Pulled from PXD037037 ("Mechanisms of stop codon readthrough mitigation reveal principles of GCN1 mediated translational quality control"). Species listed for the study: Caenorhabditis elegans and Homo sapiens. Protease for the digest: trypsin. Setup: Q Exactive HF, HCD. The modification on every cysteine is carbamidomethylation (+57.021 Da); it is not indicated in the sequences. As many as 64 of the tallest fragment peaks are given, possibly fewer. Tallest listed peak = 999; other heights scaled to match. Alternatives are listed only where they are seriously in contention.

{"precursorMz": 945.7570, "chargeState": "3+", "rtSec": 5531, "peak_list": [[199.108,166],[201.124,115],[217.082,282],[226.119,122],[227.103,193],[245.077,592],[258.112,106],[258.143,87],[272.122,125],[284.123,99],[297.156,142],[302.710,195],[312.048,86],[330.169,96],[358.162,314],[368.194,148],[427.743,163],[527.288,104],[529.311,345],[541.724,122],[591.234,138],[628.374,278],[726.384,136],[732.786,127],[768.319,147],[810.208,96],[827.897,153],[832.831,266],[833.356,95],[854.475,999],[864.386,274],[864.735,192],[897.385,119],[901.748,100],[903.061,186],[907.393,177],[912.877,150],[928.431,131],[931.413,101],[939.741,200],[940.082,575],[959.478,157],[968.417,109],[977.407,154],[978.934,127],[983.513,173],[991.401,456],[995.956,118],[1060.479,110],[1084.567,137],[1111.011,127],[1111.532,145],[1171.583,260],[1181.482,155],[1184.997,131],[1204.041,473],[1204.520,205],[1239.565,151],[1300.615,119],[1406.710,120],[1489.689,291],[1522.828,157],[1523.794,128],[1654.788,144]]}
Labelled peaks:
y(4): 529.311
y(5) +V: 628.374
y(7) +PE: 854.475
y(7)²⁺: 427.743
y(8) +E: 983.513
y(9) +T: 1084.567
y(10) +S: 1171.583
y(11) +E: 1300.615
y(15): 1654.788
y(15)²⁺: 827.897
y(19)²⁺: 1060.479
y(20)²⁺ +T: 1111.011
y(22)²⁺ +GE: 1204.041
y(23)²⁺ +A: 1239.565
b(2) +DE: 245.077
b(3) +L: 358.162
b(11): 1181.482
y(2)-H2O: 258.143
a(2): 217.082
a(3): 330.169
p-H2O³⁺: 939.741
p-NH3³⁺: 940.082
int(PE-CO): 199.108
int(PE): 227.103
int(PEG): 284.123
Proposed peptide: DELAGETENIAPEGAESTEPEVPREK and a calcium ion in place of two protons (+37.947 Da), position not fixed by the fragments
Confidence: good, 90%
From protein: Hyaluronan/mRNA-binding protein domain-containing protein (vig-1, H2KYR1); Measured neutral mass: 2834.249 Da